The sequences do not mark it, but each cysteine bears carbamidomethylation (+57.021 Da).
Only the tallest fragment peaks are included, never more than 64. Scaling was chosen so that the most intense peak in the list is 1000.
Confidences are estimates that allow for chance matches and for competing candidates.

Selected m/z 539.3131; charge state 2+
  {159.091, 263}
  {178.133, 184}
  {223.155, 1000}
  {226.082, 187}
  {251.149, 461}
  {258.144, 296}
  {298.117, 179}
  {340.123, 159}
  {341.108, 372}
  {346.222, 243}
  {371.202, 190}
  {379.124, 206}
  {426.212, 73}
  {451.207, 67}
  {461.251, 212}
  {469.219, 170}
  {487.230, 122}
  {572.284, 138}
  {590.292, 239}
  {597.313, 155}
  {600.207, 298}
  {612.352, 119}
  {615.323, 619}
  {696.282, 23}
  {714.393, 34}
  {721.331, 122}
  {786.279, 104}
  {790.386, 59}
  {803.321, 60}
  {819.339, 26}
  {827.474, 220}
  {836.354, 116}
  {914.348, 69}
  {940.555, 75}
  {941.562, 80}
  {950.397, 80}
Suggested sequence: HILVPFSHK - 0.99
Chemical formula: C52H80N14O11
Calculated monoisotopic mass: 1076.6131 Da
Mass error: -1.3 ppm
Matched intensity: 46%
Bonds covered: 5 of 8
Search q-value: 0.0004
Fragment matches: 371.202 -> y3, 615.323 -> y5, 714.393 -> y6, 827.474 -> y7, 940.555 -> y8, 251.149 -> b2, 597.313 -> y5-H2O, 346.222 -> b3-H2O, 223.155 -> a2, 469.219 -> internal-PFSH, 941.562 -> y8 M+1

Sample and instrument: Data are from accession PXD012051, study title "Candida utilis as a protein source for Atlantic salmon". This sample is of Salmo salar origin. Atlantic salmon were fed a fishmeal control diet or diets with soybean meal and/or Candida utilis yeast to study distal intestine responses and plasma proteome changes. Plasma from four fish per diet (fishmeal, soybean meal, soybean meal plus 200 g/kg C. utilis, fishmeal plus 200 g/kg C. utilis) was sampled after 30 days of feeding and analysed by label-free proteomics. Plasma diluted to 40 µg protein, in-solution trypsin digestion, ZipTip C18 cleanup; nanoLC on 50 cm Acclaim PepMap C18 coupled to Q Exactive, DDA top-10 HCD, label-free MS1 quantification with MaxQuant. Sample conditions: material: blood plasma. Proteins were cut into peptides with trypsin. These spectra were measured on Q Exactive.